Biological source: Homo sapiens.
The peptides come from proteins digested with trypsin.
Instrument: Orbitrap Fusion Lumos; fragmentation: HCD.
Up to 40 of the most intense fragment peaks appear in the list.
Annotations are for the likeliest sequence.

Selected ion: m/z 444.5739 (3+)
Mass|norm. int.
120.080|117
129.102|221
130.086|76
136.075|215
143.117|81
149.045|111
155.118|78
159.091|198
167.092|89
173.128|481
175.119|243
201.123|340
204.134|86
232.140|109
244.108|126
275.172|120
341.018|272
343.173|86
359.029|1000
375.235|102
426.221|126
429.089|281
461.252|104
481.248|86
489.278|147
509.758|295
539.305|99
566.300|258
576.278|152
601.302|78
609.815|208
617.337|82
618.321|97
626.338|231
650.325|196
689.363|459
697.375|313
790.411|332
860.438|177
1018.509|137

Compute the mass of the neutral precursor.
1330.700 Da, i.e. (m/z − 1.00728) × 3.

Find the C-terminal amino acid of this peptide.
Residue: arginine (R).

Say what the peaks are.
175.119 y1 +R | 232.140 y2 +G | 426.221 y3 +H(+57.02) | 539.305 y4 +L | 626.338 y5 +S | 697.375 y6 +A | 860.438 y7 +Y | 481.248 y8²⁺ +T | 1018.509 y9 +G | 509.758 y9²⁺ | 566.300 y10²⁺ +L | 609.815 y11²⁺ +S | 201.123 b2 +LS | 601.302 y11-NH3²⁺ | 173.128 a2 | 136.075 Y immonium

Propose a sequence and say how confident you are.
1) LSLGTYASLH(+57.02)GR [0.90]

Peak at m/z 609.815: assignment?
m/z 609.815 represents y11²⁺, namely the last 11 residues (SLGTYASLHGR), charge 2+.